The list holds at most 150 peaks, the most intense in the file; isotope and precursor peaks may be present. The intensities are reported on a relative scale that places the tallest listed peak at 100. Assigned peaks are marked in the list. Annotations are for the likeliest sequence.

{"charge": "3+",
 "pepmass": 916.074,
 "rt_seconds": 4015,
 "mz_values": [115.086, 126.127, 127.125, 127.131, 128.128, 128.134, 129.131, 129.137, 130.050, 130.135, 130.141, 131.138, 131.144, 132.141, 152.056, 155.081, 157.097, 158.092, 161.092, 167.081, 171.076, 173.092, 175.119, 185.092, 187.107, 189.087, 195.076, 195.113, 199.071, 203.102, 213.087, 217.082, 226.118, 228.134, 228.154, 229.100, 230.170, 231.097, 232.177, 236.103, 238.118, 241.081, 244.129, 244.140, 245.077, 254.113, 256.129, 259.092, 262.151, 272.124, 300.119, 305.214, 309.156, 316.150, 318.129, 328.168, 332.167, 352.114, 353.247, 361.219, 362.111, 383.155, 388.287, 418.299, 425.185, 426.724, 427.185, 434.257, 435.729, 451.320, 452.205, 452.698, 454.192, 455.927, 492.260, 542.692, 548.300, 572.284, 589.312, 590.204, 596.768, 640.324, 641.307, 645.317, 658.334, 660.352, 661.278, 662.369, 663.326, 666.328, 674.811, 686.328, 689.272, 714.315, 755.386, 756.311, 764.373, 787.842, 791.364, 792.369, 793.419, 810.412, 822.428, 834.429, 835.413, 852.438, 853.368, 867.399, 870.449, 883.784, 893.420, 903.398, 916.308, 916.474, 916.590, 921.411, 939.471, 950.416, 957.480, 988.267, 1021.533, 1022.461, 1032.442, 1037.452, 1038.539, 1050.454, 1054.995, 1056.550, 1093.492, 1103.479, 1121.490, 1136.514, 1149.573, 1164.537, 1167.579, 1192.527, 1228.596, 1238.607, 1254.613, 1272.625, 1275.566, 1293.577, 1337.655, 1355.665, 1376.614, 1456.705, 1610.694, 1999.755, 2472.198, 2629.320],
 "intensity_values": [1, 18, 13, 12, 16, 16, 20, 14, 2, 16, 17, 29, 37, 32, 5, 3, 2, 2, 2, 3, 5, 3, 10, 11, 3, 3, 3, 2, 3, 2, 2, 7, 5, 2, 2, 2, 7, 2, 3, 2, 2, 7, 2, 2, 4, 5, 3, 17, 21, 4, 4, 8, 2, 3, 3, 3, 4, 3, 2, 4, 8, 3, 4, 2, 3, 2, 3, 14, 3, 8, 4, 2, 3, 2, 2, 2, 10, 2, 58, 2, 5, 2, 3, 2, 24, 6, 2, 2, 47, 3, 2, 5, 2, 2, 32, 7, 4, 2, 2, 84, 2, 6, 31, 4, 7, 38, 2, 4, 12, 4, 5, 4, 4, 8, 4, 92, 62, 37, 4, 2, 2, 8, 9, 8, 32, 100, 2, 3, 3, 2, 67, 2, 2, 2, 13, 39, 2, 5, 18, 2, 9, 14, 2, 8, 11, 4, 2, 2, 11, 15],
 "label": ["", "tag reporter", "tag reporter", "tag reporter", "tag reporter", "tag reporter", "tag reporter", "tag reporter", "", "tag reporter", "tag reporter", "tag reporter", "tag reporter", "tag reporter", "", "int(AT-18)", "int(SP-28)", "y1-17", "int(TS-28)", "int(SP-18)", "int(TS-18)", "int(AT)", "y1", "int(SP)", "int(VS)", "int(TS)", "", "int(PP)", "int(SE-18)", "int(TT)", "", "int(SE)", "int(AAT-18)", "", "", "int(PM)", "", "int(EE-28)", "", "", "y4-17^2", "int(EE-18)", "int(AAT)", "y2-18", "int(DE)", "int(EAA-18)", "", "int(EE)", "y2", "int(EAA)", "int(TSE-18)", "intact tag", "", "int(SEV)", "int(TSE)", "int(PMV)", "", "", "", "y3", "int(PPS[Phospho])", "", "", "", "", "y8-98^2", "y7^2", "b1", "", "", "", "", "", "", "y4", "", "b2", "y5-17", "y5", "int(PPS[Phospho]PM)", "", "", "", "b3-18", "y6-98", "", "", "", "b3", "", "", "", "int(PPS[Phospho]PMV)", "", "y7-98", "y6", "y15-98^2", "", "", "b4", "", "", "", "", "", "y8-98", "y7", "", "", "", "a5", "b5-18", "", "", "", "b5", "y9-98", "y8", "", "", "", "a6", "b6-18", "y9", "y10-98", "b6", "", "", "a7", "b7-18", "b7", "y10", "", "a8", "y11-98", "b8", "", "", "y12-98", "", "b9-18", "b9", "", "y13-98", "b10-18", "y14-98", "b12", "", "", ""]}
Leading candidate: [TMTpro]-ENDEEEAATTSEVSPPS[Phospho]PMVSR
Probability: 0.99
Modified residues: a TMTpro tag on the N-terminus and phosphorylation on S17
Cleavages seen: 19 of 21
Protein match: M.musculus p12 GAG gene homologue (Q61590)
Species: Mus musculus
Order taken from the database: T10-E12

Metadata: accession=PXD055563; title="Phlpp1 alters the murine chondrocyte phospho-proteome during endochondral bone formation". Source species: Mus musculus. Recorded for this sample: material: chondrocytes; extract: phosphopeptide enriched (Fe-NTA); fraction: 10. Enzyme: trypsin. Tandem mass spectra were obtained on Orbitrap Fusion Lumos.